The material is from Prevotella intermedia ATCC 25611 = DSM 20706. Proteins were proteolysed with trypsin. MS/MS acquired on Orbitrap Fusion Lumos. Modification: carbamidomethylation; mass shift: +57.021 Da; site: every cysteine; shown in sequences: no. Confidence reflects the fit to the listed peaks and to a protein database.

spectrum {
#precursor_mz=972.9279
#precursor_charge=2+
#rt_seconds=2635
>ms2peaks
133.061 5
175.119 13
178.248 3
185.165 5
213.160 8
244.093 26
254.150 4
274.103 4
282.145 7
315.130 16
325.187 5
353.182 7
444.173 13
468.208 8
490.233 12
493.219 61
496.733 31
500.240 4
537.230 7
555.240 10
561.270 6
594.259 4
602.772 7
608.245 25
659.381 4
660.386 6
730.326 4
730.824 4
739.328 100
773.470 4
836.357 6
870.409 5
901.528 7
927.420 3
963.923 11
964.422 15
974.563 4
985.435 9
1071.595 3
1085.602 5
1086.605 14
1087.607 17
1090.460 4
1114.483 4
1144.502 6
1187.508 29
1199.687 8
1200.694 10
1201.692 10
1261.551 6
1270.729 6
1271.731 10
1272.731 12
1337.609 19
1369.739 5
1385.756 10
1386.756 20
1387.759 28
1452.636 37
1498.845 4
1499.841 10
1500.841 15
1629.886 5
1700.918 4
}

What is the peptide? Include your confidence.
[-17.0265]-QGIADSWPDRLDDSCAR
Assignment confidence: high, 99%

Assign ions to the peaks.
y1+	175.119
a3+	254.150
internal ADS	274.103
b3+	282.145
a4+	325.187
b4+	353.182
b5+	468.208
y4+	493.219
y8++	496.733
b6-H2O+	537.230
b6+	555.240
y10-NH3++	594.259
y10++	602.772
y5+	608.245
y12-H2O++	730.326
y12-H2O++ isotope	730.824
y12++	739.328
y7+	836.357
parent-H2O++	963.923
parent-NH3++	964.422
y9-NH3+	1090.460
y10-NH3+	1187.508
b12+	1337.609
b13+	1452.636

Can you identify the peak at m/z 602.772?
Peak m/z 602.772 -> y10++: the last 10 residues (PDRLDDSCAR), charge 2+.